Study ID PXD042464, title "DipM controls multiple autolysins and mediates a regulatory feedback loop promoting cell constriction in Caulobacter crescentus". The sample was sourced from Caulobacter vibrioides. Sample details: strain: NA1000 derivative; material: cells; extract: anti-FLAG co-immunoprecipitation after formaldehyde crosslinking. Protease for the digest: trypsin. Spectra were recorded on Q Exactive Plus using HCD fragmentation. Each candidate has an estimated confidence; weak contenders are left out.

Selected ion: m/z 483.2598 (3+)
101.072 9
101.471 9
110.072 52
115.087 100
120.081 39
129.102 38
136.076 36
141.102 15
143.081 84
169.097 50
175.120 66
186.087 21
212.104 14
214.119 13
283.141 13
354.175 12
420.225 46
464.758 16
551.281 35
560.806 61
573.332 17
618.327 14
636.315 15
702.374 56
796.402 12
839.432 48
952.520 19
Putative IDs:
1. AAANPALHEAVIDR - secure
PTMs: none | Molecular formula: C62H102N20O20 | Precursor error: -0.2 ppm | Share of listed intensity explained: 75% | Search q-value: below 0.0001 | Protein: DUF2336 domain-containing protein (CCNA_02720, A0A0H3CBC6)
Interpreted peaks: 175.120 [y1], 573.332 [y5], 702.374 [y6], 839.432 [y7], 420.225 [y7++], 952.520 [y8], 560.806 [y10++], 143.081 [b2], 214.119 [b3], 115.087 [a2], 141.102 [int. PA-CO], 169.097 [int. PA], 186.087 [int. AN], 212.104 [int. NP], 283.141 [int. ANP], 354.175 [int. AANP], 110.072 [imm. H]